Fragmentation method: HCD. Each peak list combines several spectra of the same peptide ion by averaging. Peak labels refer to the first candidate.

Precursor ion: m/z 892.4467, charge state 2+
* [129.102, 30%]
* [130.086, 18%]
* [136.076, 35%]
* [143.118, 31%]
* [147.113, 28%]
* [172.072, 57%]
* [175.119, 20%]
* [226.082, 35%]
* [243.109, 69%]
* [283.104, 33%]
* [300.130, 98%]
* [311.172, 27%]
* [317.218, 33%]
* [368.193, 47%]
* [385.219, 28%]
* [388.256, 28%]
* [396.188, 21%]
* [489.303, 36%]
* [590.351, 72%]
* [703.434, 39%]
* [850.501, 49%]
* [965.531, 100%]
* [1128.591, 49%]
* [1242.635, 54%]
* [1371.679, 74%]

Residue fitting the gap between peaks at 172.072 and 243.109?
A residue mass of 71.037, that of alanine (A), matches the observed gap of 71.037.

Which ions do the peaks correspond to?
129.102: y1-H2O | 130.086: y1-NH3 | 136.076: Y immonium | 147.113: y1 | 172.072: b2 | 226.082: b3-NH3 | 243.109: b3 | 283.104: b4-NH3 | 300.130: b4 | 317.218: y3 | 388.256: y4 | 396.188: b5-NH3 | 489.303: y5 | 590.351: y6 | 703.434: y7 | 850.501: y8 | 965.531: y9 | 1128.591: y10 | 1242.635: y11 | 1371.679: y12

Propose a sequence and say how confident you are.
NGAGIENYN[Deamidated]FITTAGLK [almost certain]

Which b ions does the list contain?
b2, b3 and b4.

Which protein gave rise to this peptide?
Outer membrane protease OmpP (ompP, P34210), residues 296 to 312; the same sequence is also encoded elsewhere (other genes: 1).